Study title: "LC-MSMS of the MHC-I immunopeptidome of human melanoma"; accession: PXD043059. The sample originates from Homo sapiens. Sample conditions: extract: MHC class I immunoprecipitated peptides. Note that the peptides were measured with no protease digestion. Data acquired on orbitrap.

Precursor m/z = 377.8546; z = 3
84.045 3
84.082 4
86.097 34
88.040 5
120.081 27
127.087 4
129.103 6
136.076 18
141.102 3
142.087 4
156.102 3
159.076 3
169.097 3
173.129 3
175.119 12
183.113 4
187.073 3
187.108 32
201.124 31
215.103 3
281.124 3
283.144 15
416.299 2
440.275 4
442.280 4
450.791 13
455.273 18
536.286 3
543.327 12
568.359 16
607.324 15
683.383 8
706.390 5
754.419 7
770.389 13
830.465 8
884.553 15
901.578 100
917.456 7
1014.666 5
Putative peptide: DVFYANM[Oxidation]KK (98%)
Mods: oxidation on M7 | Theoretical neutral mass: 1130.5430 Da | Matched intensity: 31% | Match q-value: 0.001 | Protein: Protein mono-ADP-ribosyltransferase PARP14 (PARP14, Q460N5) | Location: 1377-1385 | Taxon: Homo sapiens | Measured neutral mass: 1130.542 Da | Residues whose order the peaks leave open: D1-V2, N6-K9
What each peak is:
ion	m/z
imm K-NH3	84.082
a1	88.040
imm F	120.081
y1-H2O	129.103
imm Y	136.076
a2	187.108
b2	215.103
y4	536.286
y5-CH4SO	543.327
y5	607.324
y6-CH4SO	706.390
y6	770.389
y7	917.456